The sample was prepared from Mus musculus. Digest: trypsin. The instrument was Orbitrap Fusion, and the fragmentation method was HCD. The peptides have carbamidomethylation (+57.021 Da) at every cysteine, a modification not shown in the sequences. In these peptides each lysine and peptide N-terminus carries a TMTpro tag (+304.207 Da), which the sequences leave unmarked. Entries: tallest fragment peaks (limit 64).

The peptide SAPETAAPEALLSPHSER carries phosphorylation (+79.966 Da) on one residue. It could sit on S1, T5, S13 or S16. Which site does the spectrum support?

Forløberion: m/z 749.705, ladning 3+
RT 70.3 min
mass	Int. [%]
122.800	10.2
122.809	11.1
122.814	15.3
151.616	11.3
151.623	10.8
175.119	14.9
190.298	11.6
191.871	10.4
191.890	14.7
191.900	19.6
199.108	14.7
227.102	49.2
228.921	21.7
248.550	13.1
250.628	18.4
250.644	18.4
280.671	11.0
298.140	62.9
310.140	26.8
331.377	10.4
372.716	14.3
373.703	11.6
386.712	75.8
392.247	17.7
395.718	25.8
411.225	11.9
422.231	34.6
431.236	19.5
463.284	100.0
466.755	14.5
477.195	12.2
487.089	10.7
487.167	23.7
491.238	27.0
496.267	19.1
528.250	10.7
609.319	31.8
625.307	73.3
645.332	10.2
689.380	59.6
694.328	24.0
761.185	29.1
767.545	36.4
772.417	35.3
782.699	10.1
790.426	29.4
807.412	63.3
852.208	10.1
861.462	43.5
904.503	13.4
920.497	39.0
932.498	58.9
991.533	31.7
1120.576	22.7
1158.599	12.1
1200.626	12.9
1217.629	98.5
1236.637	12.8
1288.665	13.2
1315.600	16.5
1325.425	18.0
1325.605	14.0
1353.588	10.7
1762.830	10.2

The site turns out to be S13: SAPETAAPEALLS(ph)PHSER. The modification must be on S13, not on S16, to fit y4 at 528.250 and y5 at 625.307. Ion evidence (b5 at 790.426, b6 at 861.462 and b7 at 932.498) fits S13, not T5. Take b2 at 463.284, b4 at 689.380 and b7 at 932.498: this evidence fits S13 and not S1.

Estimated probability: 99%
Peaks accounted for: 175.119: y1, 528.250: y4, 625.307: y5, 1315.600: y11, 392.247: b1, 463.284: b2, 689.380: b4, 790.426: b5, 861.462: b6, 932.498: b7, 1158.599: b9, 694.328: y6-H3PO4, 807.412: y7-H3PO4, 920.497: y8-H3PO4, 991.533: y9-H3PO4, 496.267: y9-H3PO4^2+, 1120.576: y10-H3PO4, 1217.629: y11-H3PO4, 609.319: y11-H3PO4^2+, 1288.665: y12-H3PO4, 772.417: b5-H2O, 904.503: a7, 199.108: int. PE-CO, 227.102: int. PE, 298.140: int. APE, 411.225: int. PEAL